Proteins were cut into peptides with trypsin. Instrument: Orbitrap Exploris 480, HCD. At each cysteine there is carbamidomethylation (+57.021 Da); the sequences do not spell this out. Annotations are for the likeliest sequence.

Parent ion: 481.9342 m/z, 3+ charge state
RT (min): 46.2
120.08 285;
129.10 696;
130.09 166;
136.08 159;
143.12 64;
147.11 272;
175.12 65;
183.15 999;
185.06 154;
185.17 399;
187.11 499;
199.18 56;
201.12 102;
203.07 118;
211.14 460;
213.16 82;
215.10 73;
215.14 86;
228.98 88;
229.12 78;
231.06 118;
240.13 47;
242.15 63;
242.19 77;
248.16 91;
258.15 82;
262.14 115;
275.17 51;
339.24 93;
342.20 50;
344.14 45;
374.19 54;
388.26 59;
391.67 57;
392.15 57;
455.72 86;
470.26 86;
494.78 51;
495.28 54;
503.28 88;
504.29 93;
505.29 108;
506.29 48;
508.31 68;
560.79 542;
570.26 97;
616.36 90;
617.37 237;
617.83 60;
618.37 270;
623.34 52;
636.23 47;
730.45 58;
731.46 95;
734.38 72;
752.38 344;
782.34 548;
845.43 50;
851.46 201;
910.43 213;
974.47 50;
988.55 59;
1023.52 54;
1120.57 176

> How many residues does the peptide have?
Peptide length = 12 residues.

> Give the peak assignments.
147.11 -> y1; 570.26 -> y4; 782.34 -> y6; 391.67 -> y6++; 910.43 -> y7; 455.72 -> y7++; 1023.52 -> y8; 1120.57 -> y9; 560.79 -> y9++; 374.19 -> y9+++; 211.14 -> b2; 129.10 -> y1-H2O; 130.09 -> y1-NH3; 258.15 -> y2-H2O; 988.55 -> b9-NH3; 494.78 -> b9-NH3++; 183.15 -> a2; 242.19 -> int(LK); 339.24 -> int(PLK); 636.23 -> int(PDMYE); 136.08 -> immonium Y; 495.28 -> b9-NH3++ isotope

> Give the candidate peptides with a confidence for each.
IPLPLKPDMYEK
Match probability: 99%